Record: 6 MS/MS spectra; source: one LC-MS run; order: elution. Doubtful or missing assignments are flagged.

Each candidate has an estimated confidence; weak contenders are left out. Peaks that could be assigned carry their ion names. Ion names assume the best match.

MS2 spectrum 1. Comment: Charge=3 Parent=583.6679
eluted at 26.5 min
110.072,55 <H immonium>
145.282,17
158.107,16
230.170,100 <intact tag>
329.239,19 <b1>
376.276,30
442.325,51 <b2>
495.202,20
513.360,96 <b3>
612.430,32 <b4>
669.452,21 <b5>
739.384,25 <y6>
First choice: (tmt)-VLAVGNQVNEAHLR
Reliability: 90%
Also possible: none

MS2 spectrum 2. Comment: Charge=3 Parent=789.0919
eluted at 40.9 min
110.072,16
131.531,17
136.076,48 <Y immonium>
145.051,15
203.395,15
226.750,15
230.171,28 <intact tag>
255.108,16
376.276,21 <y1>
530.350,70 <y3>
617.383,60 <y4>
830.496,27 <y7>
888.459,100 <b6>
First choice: (tmt)-SQQSLDYGSQLVGGVSPGK(tmt)
Reliability: 90%
Also possible: none

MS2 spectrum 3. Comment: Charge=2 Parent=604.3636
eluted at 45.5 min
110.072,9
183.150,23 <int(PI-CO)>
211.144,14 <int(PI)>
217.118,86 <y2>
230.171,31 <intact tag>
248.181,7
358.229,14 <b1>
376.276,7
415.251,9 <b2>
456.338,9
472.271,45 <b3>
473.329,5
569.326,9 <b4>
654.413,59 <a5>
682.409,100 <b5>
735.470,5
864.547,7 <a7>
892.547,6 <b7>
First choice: (tmt)-QGGPIPIVPT
Reliability: 99%
Also possible: none

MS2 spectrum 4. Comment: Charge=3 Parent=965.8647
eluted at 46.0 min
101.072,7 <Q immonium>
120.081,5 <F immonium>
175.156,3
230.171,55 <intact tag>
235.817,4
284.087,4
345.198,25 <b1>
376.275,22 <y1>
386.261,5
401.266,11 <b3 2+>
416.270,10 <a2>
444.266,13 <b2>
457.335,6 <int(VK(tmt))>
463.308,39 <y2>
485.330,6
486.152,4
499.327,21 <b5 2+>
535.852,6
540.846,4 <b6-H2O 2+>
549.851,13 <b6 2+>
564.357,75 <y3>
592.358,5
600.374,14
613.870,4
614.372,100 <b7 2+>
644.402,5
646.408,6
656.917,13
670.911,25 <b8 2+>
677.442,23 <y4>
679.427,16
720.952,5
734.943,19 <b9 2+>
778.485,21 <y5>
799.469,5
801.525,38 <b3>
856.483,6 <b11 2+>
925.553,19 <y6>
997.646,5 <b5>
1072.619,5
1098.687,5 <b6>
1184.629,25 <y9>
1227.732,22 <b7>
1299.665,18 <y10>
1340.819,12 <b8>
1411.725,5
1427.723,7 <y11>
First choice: (tmt)-DVK(tmt)PVTEIQQN(deam)GSDFTITSK(tmt)
Reliability: 98%
Also possible: none

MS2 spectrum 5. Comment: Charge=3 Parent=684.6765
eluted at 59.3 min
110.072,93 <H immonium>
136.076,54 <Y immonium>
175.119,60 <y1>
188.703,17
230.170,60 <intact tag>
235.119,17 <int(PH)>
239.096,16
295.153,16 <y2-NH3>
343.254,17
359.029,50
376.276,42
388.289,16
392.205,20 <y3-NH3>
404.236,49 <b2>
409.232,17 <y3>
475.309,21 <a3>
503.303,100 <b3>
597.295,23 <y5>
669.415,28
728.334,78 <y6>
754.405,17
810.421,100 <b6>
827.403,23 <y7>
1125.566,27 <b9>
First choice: (tmt)-SSVYSGVTDVVMGMPHR selected as M+1
Reliability: 99%
Also possible: none

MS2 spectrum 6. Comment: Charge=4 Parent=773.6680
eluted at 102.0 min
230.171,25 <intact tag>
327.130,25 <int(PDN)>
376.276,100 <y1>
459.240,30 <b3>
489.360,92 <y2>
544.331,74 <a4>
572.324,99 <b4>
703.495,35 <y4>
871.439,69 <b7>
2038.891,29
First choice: (tmt)-DGGIPSDPDNIYLTTGASDGIVTILK(tmt) selected as M+1
Reliability: 60%
Also possible: none

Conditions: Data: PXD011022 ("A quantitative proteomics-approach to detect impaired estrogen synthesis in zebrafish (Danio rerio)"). The biological material was derived from Danio rerio. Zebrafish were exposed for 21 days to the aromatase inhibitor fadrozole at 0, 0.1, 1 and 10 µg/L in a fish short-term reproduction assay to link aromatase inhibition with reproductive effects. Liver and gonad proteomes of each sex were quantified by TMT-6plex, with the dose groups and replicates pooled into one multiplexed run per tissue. Experimental condition: material: liver; time: 21 days exposure. Digestion was done with trypsin. Acquisition was done on Q Exactive.